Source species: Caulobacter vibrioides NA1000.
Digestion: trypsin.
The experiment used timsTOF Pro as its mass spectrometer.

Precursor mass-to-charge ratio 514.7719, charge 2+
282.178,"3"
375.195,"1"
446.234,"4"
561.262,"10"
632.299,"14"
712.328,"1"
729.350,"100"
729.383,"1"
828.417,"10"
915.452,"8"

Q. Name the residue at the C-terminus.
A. R = arginine.

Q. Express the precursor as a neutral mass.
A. The value is 1027.529 Da, the product of (m/z − 1.00728) and 2.

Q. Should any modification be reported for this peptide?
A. No reportable modification.

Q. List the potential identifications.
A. ISVPADAAER
Probability correct: 99%
Also possible: none close

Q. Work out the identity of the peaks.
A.
m/z 282.178: b3-H2O
m/z 375.195: y3
m/z 446.234: y4
m/z 561.262: y5
m/z 632.299: y6
m/z 712.328: y7-NH3
m/z 729.350: y7
m/z 828.417: y8
m/z 915.452: y9

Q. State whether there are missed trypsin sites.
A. Missed cleavages: none.

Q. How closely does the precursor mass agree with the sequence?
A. Expected m/z 514.7722; deviation -0.6 ppm.

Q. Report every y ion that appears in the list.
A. y3, y4, y5, y6, y7, y8 and y9.